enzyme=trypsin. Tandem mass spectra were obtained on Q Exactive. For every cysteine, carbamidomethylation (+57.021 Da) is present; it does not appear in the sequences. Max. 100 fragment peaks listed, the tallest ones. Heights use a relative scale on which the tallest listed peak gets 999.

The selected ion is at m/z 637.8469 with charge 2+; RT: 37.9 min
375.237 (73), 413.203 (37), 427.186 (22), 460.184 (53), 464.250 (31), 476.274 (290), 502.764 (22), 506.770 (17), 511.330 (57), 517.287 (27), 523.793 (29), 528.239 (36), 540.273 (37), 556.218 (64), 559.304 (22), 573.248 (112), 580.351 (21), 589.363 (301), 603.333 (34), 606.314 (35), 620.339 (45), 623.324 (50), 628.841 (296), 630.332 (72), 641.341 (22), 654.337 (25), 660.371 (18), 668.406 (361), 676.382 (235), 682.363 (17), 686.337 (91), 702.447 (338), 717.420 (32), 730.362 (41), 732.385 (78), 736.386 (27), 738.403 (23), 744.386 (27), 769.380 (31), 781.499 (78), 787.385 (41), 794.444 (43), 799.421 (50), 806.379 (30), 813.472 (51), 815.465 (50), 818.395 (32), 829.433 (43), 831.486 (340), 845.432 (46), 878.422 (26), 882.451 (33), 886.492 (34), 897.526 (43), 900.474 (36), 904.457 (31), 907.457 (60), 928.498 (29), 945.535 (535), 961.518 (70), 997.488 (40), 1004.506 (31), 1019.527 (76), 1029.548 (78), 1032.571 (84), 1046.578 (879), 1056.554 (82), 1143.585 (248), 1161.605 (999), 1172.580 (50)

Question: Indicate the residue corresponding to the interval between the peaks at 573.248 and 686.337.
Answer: Difference 113.089, in line with leucine or isoleucine (L/I) (residue mass 113.084).

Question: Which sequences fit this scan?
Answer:
#1 IDTNELITDLK	99%

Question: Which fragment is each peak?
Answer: 476.274 -> y4 | 589.363 -> y5 | 702.447 -> y6 | 831.486 -> y7 | 945.535 -> y8 | 1046.578 -> y9 | 523.793 -> y9(2+) | 1161.605 -> y10 | 573.248 -> b5 | 686.337 -> b6 | 799.421 -> b7 | 900.474 -> b8 | 813.472 -> y7-18 | 928.498 -> y8-17 | 1029.548 -> y9-17 | 1143.585 -> y10-18 | 427.186 -> b4-17 | 556.218 -> b5-17 | 882.451 -> b8-18 | 997.488 -> b9-18 | 628.841 -> parent-18(2+)